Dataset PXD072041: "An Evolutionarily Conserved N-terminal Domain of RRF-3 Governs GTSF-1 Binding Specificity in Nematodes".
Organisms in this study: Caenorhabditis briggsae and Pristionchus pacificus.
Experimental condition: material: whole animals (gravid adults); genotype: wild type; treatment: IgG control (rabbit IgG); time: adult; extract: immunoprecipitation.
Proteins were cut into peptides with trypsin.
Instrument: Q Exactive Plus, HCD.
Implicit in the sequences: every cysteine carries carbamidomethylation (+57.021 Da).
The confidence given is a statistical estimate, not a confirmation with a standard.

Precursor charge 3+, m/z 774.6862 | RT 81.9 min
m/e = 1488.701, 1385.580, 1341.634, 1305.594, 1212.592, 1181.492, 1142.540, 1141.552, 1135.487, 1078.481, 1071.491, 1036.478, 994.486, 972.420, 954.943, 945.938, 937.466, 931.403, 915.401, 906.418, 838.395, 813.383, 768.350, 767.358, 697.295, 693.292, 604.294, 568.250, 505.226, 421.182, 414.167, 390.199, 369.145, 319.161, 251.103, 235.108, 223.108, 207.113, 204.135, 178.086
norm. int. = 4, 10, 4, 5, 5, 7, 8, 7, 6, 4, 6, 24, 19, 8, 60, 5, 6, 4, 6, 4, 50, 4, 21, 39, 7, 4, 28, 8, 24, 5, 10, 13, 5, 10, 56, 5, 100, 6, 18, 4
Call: SYYPGEHFEAFGVAYVDADGK - 99%
PTMs: none; Formula: C108H144N24O34; Theoretical neutral mass: 2321.0277 Da; Cleavages seen: 17 of 20; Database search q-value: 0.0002; Protein's organism: Pristionchus pacificus; Observed mass: 2321.037 Da
Peaks accounted for:
- 204.135: y2
- 319.161: y3
- 390.199: y4
- 505.226: y5
- 604.294: y6
- 767.358: y7
- 838.395: y8
- 937.466: y9
- 994.486: y10
- 1141.552: y11
- 1212.592: y12
- 1341.634: y13
- 1488.701: y14
- 813.383: y15++
- 906.418: y17++
- 954.943: y18++
- 1036.478: y19++
- 251.103: b2
- 414.167: b3
- 1181.492: b10
- 1385.580: b12
- 693.292: b12++
- 945.938: y18-H2O++
- 223.108: a2
- 207.113: int(AY-CO)
- 235.108: int(AY)
- 421.182: int(PGEH)
- 568.250: int(PGEHF)
- 697.295: int(PGEHFE)